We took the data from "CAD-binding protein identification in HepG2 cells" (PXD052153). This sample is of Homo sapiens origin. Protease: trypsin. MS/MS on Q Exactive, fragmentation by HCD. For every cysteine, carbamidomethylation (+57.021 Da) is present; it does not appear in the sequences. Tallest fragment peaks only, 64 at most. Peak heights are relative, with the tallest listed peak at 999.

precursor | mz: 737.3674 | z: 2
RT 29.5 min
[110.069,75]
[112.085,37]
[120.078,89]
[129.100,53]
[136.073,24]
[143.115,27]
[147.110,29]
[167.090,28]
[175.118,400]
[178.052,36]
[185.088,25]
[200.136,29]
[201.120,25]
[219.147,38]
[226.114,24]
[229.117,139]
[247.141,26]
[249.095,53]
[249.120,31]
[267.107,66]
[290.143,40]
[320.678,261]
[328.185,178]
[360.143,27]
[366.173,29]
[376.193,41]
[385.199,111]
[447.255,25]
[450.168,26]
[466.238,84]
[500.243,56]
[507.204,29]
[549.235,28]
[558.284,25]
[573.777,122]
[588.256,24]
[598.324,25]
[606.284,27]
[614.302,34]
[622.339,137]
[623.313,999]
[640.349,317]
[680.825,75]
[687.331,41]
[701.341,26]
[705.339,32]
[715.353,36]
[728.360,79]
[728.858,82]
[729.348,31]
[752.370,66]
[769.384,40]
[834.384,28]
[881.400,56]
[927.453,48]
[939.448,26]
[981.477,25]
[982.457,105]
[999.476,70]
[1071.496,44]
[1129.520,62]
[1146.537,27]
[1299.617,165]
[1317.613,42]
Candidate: LDVFTEEPPRDR (prob. 0.99)
Explained intensity: 77%
Bonds covered: 8 of 11
Precursor neutral mass: 1472.720 Da
Specificity: one end was not made by the enzyme
Order taken from the database: T5-E6, P8-R10
Marked peaks:
ion	m/z
y1	175.118
y2	290.143
y5	640.349
y6	769.384
y6++	385.199
y8	999.476
y8++	500.243
y9	1146.537
y9++	573.777
y10++	623.313
y11++	680.825
b2	229.117
b3	328.185
b6	705.339
b7	834.384
b11	1299.617
y5-H2O	622.339
y6-NH3	752.370
y6-H2O++	376.193
y7-NH3	881.400
y8-H2O	981.477
y8-NH3	982.457
y9-NH3	1129.520
y10-H2O++	614.302
b5-H2O	558.284
b6-H2O	687.331
a2	201.120
precursor-H2O++	728.360
precursor-NH3++	728.858
int(VF-CO)	219.147
int(VF)	247.141
int(FT)	249.120
int(PPRD)	466.238
int(FTEE)	507.204
immonium R-NH3	112.085
immonium F	120.078